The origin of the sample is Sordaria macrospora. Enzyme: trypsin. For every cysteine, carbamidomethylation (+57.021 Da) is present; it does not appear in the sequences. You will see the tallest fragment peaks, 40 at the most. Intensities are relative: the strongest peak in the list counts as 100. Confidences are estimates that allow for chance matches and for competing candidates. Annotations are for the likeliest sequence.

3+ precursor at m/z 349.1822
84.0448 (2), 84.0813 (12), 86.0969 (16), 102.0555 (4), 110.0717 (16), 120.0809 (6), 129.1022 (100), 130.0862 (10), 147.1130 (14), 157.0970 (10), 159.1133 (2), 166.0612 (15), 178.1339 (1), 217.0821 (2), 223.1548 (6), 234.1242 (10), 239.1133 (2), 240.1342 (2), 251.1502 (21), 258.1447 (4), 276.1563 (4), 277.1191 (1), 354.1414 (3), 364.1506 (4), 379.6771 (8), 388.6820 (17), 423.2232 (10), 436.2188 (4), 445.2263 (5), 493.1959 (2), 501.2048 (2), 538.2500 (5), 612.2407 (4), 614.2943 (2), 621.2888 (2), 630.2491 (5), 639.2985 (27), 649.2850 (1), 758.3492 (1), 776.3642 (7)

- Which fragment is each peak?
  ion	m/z
E-H2O immonium	84.0448
K-NH3 immonium	84.0813
L/I immonium	86.0969
E immonium	102.0555
H immonium	110.0717
F immonium	120.0809
a(2)	129.1022
y(1)-NH3	130.0862
y(1)	147.1130
b(2)	157.0970
int. TD	217.0821
int. IH-CO	223.1548
int. HT	239.1133
int. IH	251.1502
y(2)-H2O	258.1447
y(2)	276.1563
int. FE	277.1191
int. HTD	354.1414
int. TDF	364.1506
y(6)-H2O(2+)	379.6771
y(6)(2+)	388.6820
y(3)	423.2232
y(7)-H2O(2+)	436.2188
y(7)(2+)	445.2263
int. TDFE	493.1959
y(4)	538.2500
y(5)-H2O	621.2888
y(5)	639.2985
y(6)-H2O	758.3492
y(6)	776.3642

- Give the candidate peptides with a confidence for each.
  * GVIHTDFEK: very strong

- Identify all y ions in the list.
  y1, y2, y3, y4, y5, y6 and y7.

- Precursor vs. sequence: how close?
  The theoretical m/z is 349.1819, which gives an error of +0.7 ppm.

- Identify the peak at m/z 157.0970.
  The signal at m/z 157.0970 is annotated b(2): the first 2 residues (GV), charge 1+.